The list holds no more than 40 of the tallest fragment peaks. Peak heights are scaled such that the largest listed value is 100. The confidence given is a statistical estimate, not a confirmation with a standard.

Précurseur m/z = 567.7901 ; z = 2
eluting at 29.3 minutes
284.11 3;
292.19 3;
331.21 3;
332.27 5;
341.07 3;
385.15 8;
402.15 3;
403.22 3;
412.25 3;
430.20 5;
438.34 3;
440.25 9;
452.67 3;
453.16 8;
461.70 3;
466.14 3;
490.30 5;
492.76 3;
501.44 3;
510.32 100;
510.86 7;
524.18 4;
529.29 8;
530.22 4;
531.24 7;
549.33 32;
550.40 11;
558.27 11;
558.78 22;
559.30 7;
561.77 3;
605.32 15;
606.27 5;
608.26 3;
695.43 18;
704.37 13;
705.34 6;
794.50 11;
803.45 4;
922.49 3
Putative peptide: DPQVSFEGKK (0.99)
Elemental formula: C50H79N13O17; Monoisotopic mass: 1133.5717 Da; Mass error: -5.3 ppm; Share of listed intensity explained: 47%; Backbone bonds with an ion: 4 of 9; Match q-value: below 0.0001; Protein's organism: Prymnesium parvum; Precursor neutral mass: 1133.566 Da; Residues the ladder does not order: D1-P2, S5-E7, G8-K10
Assigned peaks:
510.32  y9++ or b5-NH3
558.78  prec-H2O++
695.43  y6
794.50  y7
440.25  b4
332.27  y3
803.45  b7
341.07  b3
922.49  y8
412.25  a4

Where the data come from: In terms of species, the sample is from Prymnesium parvum. Recorded for this sample: strain: 12B1; material: lyophilized cell pellet; extract: tryptic peptides (urea/SDS lysate). The digestion used trypsin. Fragmentation was carried out by CID, with Orbitrap Fusion as the instrument. Fragment masses are of low resolution, good to about 0.5 m/z.